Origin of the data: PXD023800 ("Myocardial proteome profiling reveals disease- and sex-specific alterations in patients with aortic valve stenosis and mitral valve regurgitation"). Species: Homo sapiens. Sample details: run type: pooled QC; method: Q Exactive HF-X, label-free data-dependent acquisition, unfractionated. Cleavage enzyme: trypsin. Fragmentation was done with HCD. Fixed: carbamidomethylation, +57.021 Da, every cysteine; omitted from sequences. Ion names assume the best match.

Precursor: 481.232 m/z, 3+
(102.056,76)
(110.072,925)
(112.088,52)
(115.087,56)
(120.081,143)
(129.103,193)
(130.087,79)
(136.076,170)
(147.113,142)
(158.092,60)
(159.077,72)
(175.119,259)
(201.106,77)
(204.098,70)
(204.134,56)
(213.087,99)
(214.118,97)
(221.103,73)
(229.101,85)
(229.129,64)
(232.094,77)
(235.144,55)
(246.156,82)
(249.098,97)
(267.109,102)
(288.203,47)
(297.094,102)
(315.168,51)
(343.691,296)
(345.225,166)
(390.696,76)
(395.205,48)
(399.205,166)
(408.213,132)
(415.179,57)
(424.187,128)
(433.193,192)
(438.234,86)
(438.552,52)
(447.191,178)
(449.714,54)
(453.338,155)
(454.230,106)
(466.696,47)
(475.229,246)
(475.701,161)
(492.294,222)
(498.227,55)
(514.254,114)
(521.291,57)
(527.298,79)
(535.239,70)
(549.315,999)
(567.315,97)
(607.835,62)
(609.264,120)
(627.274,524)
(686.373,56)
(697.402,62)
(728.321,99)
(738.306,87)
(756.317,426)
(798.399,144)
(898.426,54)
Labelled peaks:
| m/z | ion |
|---|---|
| 175.119 | y1 |
| 246.156 | y2 |
| 345.225 | y3 |
| 492.294 | y4 |
| 549.315 | y5 |
| 686.373 | y6 |
| 343.691 | y6²⁺ |
| 408.213 | y7²⁺ |
| 514.254 | y9²⁺ |
| 395.205 | y10³⁺ |
| 627.274 | b5 |
| 756.317 | b6 |
| 447.191 | b7²⁺ |
| 475.701 | b8²⁺ |
| 158.092 | y1-NH3 |
| 229.129 | y2-NH3 |
| 399.205 | y7-H2O²⁺ |
| 609.264 | b5-H2O |
| 738.306 | b6-H2O |
| 466.696 | b8-H2O²⁺ |
| 102.056 | a1 |
| 728.321 | a6 |
| 475.229 | p-H2O³⁺ |
| 213.087 | internal PD |
| 249.098 | internal EH-H2O |
| 267.109 | internal EH |
| 110.072 | immonium H |
| 112.088 | immonium R-NH3 |
| 120.081 | immonium F |
Proposed sequence: EERPDEHGFVAR - confident, 99%
Calculated monoisotopic mass: 1440.6746 Da
Explained intensity: 66%
Species: Homo sapiens
Cleavage: one end was not made by the enzyme